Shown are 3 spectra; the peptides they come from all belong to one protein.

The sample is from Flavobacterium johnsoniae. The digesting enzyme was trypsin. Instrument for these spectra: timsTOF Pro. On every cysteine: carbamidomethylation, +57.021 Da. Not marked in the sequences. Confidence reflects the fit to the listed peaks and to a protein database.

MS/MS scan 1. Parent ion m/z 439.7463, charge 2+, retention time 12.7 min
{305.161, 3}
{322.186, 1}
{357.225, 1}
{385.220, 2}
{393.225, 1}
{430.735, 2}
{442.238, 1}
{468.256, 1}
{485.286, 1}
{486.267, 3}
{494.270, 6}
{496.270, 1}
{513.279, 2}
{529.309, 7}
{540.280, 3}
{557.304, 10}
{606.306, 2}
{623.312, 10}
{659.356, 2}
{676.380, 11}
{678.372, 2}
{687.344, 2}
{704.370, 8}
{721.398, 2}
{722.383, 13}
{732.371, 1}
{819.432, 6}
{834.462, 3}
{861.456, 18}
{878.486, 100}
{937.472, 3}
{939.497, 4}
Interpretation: RVETAFR
Est. probability: 0.99
Fragment matches:
{305.161, 3} "y2-NH3"
{322.186, 1} "y2"
{357.225, 1} "a3"
{385.220, 2} "b3"
{393.225, 1} "y3"
{430.735, 2} "parent-H2O++"
{442.238, 1} "?"
{468.256, 1} "b4-H2O"
{485.286, 1} "?"
{486.267, 3} "b4"
{494.270, 6} "y4"
{496.270, 1} "?"
{513.279, 2} "?"
{529.309, 7} "a5"
{540.280, 3} "b5-NH3"
{557.304, 10} "b5"
{606.306, 2} "?"
{623.312, 10} "y5"
{659.356, 2} "?"
{676.380, 11} "a6"
{678.372, 2} "?"
{687.344, 2} "b6-NH3"
{704.370, 8} "b6"
{721.398, 2} "?"
{722.383, 13} "y6"
{732.371, 1} "?"
{819.432, 6} "?"
{834.462, 3} "?"
{861.456, 18} "?"
{878.486, 100} "parent"
{937.472, 3} "?"
{939.497, 4} "?"

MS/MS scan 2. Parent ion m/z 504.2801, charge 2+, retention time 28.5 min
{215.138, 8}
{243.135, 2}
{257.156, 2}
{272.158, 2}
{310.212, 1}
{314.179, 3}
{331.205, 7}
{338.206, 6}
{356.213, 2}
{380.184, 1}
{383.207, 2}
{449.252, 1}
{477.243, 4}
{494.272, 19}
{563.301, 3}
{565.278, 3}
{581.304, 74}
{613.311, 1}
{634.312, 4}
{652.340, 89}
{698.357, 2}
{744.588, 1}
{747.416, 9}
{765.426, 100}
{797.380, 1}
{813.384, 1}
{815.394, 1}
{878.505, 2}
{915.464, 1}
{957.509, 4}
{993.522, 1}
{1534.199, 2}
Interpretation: EILASYGVR
Est. probability: 0.99
Fragment matches:
{215.138, 8} "a2"
{243.135, 2} "b2"
{257.156, 2} "y2-NH3"
{272.158, 2} "int(LAS)"
{310.212, 1} "?"
{314.179, 3} "y3-NH3"
{331.205, 7} "y3"
{338.206, 6} "b3-H2O"
{356.213, 2} "b3"
{380.184, 1} "?"
{383.207, 2} "?"
{449.252, 1} "?"
{477.243, 4} "y4-NH3"
{494.272, 19} "y4"
{563.301, 3} "y5-H2O"
{565.278, 3} "?"
{581.304, 74} "y5"
{613.311, 1} "?"
{634.312, 4} "?"
{652.340, 89} "y6"
{698.357, 2} "?"
{744.588, 1} "?"
{747.416, 9} "y7-H2O"
{765.426, 100} "y7"
{797.380, 1} "?"
{813.384, 1} "?"
{815.394, 1} "?"
{878.505, 2} "y8"
{915.464, 1} "?"
{957.509, 4} "?"
{993.522, 1} "?"
{1534.199, 2} "?"

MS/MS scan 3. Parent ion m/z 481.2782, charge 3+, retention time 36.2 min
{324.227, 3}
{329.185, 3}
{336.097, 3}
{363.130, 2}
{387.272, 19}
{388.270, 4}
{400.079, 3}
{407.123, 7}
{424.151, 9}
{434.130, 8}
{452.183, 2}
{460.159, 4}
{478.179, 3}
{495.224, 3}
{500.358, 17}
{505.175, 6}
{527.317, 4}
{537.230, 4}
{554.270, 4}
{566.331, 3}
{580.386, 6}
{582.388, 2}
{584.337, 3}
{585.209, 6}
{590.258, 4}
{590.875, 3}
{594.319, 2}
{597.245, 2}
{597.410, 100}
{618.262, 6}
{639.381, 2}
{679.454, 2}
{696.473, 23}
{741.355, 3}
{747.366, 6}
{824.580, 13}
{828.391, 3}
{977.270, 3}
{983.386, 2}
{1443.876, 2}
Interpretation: NM[Oxidation]GDAIKVPIIVR
Est. probability: 0.99
Fragment matches:
{324.227, 3} "int(PII)"
{329.185, 3} "?"
{336.097, 3} "?"
{363.130, 2} "?"
{387.272, 19} "y3"
{388.270, 4} "?"
{400.079, 3} "?"
{407.123, 7} "?"
{424.151, 9} "?"
{434.130, 8} "b4"
{452.183, 2} "?"
{460.159, 4} "?"
{478.179, 3} "?"
{495.224, 3} "?"
{500.358, 17} "y4"
{505.175, 6} "b5"
{527.317, 4} "?"
{537.230, 4} "?"
{554.270, 4} "?"
{566.331, 3} "?"
{580.386, 6} "y5-NH3"
{582.388, 2} "?"
{584.337, 3} "?"
{585.209, 6} "?"
{590.258, 4} "a6"
{590.875, 3} "y11++"
{594.319, 2} "?"
{597.245, 2} "?"
{597.410, 100} "y5"
{618.262, 6} "b6"
{639.381, 2} "?"
{679.454, 2} "y6-NH3"
{696.473, 23} "y6"
{741.355, 3} "?"
{747.366, 6} "?"
{824.580, 13} "y7"
{828.391, 3} "b8-NH3"
{977.270, 3} "?"
{983.386, 2} "?"
{1443.876, 2} "?"

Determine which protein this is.
Succinate--CoA ligase [ADP-forming] subunit beta (sucC, A5FHX8).

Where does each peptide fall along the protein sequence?
EILASYGVR (10-18), RVETAFR (306-312), NMGDAIKVPIIVR (347-359).

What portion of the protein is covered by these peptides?
7% (29 of 397 residues).